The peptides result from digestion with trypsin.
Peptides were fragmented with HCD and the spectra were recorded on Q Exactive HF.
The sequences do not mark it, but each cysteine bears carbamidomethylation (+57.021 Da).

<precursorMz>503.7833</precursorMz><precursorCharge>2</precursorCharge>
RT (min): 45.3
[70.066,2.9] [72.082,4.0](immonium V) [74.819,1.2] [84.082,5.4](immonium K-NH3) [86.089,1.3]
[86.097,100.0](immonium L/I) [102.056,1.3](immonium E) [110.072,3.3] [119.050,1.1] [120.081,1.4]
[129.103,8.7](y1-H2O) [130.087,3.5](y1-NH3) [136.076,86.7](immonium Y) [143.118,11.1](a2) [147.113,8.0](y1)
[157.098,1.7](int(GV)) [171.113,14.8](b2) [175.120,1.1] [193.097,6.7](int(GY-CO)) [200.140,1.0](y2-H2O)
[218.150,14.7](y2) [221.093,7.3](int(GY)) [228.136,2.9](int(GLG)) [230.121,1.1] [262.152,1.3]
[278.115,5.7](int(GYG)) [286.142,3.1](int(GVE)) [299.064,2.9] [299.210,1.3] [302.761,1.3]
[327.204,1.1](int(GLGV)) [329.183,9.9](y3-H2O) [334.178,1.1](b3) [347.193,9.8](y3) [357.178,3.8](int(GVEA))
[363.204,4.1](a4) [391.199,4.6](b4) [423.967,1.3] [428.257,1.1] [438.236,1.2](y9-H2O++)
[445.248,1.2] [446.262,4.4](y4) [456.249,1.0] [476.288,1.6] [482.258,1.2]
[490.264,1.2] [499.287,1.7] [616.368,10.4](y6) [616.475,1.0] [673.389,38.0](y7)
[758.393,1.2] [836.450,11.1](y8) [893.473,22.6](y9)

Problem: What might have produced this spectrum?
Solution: LGYGLGVEAK [near certain]

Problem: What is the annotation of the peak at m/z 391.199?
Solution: Peak at m/z 391.199, assigned b4: the first 4 residues (LGYG), charge 1+.

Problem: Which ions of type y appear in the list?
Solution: y1, y2, y3, y4, y6, y7, y8 and y9.

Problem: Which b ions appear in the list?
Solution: b2, b3 and b4.